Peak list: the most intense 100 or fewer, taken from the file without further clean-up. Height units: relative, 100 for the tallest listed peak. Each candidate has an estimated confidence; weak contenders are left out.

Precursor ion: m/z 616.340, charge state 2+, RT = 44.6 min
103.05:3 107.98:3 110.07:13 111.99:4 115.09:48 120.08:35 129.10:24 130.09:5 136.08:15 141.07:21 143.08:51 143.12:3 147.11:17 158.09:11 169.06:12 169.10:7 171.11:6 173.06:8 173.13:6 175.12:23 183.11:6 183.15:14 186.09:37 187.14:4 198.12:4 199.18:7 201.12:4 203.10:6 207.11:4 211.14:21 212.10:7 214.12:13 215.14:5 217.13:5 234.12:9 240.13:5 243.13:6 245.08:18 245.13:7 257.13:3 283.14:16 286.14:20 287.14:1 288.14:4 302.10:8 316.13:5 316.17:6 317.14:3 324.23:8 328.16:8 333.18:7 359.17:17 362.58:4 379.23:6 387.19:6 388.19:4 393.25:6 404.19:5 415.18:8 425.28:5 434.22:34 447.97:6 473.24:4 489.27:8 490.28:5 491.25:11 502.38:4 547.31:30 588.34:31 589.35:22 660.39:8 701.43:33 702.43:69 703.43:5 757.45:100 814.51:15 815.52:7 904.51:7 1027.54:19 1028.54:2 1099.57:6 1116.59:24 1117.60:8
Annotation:
147.11 y1 +K
333.18 y3 +GE
434.22 y4 +T
547.31 y5 +L
660.39 y6 +I
757.45 y7 +P
379.23 y7(2+)
904.51 y8 +F
143.08 b2 +AA
214.12 b3 +A
328.16 b4 +N
129.10 y1-H2O
130.09 y1-NH3
115.09 a2
257.13 AAN internal
324.23 PIL internal
404.19 AANF internal
425.28 PILT internal
120.08 immonium F
Sequences that fit:
#1 AAANFPILTGEK (99%)
PTMs: none; Molecular formula: C56H90N14O17; Theoretical neutral mass: 1230.6608 Da; Matched intensity: 38%; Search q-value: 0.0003; From protein: Uncharacterized protein (TPE_2547, S6A962); Protein positions: 699-710; Measured neutral mass: 1230.665 Da; Stretches of unproven order: G10-E11
Likely interfering peptide: LGDEIIVNTVR (2+, m/z 614.85): b2 171.11, y1 175.12, b3 286.14, b4 415.18, y5 588.34, y6 701.43, y7 814.51

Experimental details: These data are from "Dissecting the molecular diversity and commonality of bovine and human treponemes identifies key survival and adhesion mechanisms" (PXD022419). Sample conditions: organism: Treponema pedis; material: cell pellet. Proteolysis was carried out with trypsin. The instrument in this experiment was Q Exactive.